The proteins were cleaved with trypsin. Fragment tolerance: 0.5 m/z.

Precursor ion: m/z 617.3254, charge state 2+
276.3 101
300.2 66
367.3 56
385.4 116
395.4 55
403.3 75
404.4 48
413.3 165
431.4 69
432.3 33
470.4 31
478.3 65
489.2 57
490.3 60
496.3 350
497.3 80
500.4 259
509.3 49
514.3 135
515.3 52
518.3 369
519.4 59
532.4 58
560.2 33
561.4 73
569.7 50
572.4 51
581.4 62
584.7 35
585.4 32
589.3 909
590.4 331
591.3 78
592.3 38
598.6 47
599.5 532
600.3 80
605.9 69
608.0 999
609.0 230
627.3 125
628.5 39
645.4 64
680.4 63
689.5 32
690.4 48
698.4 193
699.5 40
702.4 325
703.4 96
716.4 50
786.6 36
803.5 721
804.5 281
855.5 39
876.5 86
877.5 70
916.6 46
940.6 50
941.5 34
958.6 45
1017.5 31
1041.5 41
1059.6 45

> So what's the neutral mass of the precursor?
Subtract 1.00728 from the m/z and multiply the result by 2: 1232.636 Da.

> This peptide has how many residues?
It contains 11 residues.

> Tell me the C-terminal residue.
The residue is arginine (R).

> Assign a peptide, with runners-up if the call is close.
ESTITIANQTR
Conf.: high

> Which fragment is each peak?
276.3 -> y2; 300.2 -> b3-H2O; 403.3 -> a4; 413.3 -> b4-H2O; 431.4 -> b4; 500.4 -> y9-H2O^2 or y4-H2O; 509.3 -> y9^2; 514.3 -> b5-H2O; 515.3 -> b5-H2O isotope; 518.3 -> y4; 519.4 -> y4 isotope; 532.4 -> b5; 572.4 -> y5-NH3; 589.3 -> y5; 590.4 -> y5 isotope; 608.0 -> prec-H2O^2; 627.3 -> b6-H2O; 628.5 -> b6-H2O isotope; 645.4 -> b6; 698.4 -> b7-H2O; 699.5 -> b7-H2O isotope; 702.4 -> y6; 703.4 -> y6 isotope; 716.4 -> b7; 803.5 -> y7; 804.5 -> y7 isotope; 916.6 -> y8; 940.6 -> b9-H2O; 958.6 -> b9; 1017.5 -> y9; 1041.5 -> b10-H2O; 1059.6 -> b10

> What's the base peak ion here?
Peak m/z 608.0 -> prec-H2O^2: the whole peptide after loss of water.

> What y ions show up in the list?
y2, y4, y5, y6, y7, y8 and y9.

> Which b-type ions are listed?
b4, b5, b6, b7, b9 and b10.

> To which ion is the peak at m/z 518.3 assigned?
That peak, m/z 518.3, is y4: the last 4 residues (NQTR), charge 1+.